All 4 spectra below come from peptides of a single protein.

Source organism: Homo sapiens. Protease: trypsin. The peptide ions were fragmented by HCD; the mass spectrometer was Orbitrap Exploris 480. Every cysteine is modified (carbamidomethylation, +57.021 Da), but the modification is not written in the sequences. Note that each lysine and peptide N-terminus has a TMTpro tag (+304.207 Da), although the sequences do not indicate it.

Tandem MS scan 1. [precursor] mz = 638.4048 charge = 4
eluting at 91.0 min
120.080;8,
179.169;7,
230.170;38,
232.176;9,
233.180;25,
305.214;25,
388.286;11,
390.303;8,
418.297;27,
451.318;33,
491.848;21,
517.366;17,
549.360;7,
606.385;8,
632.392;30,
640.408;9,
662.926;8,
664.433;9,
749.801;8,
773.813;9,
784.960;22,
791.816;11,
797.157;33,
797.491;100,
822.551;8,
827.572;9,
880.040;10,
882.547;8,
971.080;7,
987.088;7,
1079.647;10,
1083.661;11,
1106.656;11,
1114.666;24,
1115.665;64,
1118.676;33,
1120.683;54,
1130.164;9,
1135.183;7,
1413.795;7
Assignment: LVDKFLEDVKK - 99%
Fragment matches:
451.318	y1
632.392	b3
418.297	b1
305.214	intact tag
784.960	b8 2+
491.848	y3 2+
517.366	b2
640.408	y8 3+
120.080	immonium F
606.385	b5 2+
390.303	a1
662.926	b6 2+
549.360	y4 2+

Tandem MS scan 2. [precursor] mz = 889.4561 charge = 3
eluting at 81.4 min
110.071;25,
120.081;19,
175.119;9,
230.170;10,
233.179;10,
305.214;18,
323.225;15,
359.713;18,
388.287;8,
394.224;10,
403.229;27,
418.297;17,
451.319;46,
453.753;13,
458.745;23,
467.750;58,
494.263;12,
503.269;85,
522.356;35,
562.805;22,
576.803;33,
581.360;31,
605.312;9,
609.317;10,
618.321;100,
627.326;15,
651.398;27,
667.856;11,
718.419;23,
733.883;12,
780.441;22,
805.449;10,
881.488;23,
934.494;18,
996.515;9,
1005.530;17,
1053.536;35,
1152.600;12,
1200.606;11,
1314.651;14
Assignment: LYHSEAFTVNFGDTEEAK - 99%
Fragment matches:
618.321	b8-H2O 2+
503.269	b6 2+
467.750	b5 2+
451.319	y1
522.356	y2
1053.536	y7
576.803	b7 2+
581.360	b2
651.398	y3
403.229	b4 2+
110.071	immonium H
881.488	y5
458.745	b5-H2O 2+
718.419	b3
780.441	y4
120.081	immonium F
934.494	b5
305.214	intact tag
359.713	b3 2+
1005.530	b6
418.297	b1
627.326	b8 2+
1314.651	y9
494.263	b6-H2O 2+
733.883	b10 2+
1152.600	b7
1200.606	y8
667.856	b9-H2O 2+
394.224	b4-H2O 2+
805.449	b4
996.515	y6

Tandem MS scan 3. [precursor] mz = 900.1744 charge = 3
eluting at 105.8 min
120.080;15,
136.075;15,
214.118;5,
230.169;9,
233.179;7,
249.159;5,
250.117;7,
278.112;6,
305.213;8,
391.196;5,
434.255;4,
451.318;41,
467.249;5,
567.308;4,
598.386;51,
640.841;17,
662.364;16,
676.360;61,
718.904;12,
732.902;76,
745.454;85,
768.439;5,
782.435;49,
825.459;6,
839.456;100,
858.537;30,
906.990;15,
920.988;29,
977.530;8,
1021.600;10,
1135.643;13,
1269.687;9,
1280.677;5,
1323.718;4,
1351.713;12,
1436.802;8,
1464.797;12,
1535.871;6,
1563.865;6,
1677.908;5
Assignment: ELDRDTVFALVNYIFFK - 99%
Fragment matches:
839.456	b12 2+
745.454	y3
732.902	b10 2+
676.360	b9 2+
598.386	y2
782.435	b11 2+
451.318	y1
858.537	y4
920.988	b13 2+
640.841	b8 2+
662.364	b3
120.080	immonium F
136.075	immonium Y
1135.643	y6
1464.797	b10
1351.713	b9
1021.600	y5
1436.802	a10
977.530	b14 2+
305.213	intact tag
250.117	int NY-CO
278.112	int NY
1563.865	b11
1535.871	a11
1677.908	b12
214.118	int VN
467.249	b5 2+
1280.677	b8
391.196	int NYI
1323.718	a9
567.308	b7 2+
434.255	b1

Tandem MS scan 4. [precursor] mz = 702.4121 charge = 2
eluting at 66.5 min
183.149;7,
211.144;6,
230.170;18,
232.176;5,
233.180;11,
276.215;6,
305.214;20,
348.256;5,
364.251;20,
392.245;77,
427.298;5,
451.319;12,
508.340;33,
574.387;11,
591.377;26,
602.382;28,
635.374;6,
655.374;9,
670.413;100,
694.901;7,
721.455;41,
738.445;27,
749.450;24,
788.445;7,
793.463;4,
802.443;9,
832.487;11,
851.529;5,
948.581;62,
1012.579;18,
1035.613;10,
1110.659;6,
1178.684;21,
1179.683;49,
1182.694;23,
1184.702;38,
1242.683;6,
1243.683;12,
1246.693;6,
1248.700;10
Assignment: SPLFM[Oxidation]GK - 99%
Fragment matches:
670.413	precursor-CH4SO 2+
392.245	b1
948.581	y6-CH4SO
721.455	a4
508.340	y2
602.382	b3
738.445	y4-CH4SO
591.377	y3-CH4SO
749.450	b4
305.214	intact tag
364.251	a1
1012.579	y6
451.319	y1
574.387	a3
832.487	b5-CH4SO
802.443	y4
655.374	y3
851.529	y5-CH4SO

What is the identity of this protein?
Alpha-1-antitrypsin (SERPINA1, P01009).

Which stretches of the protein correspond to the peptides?
LVDKFLEDVKK (150-160), LYHSEAFTVNFGDTEEAK (161-178), ELDRDTVFALVNYIFFK (199-215), SPLFMGK (405-411).

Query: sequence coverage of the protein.
They cover 13% of the protein, 53 of its 418 residues.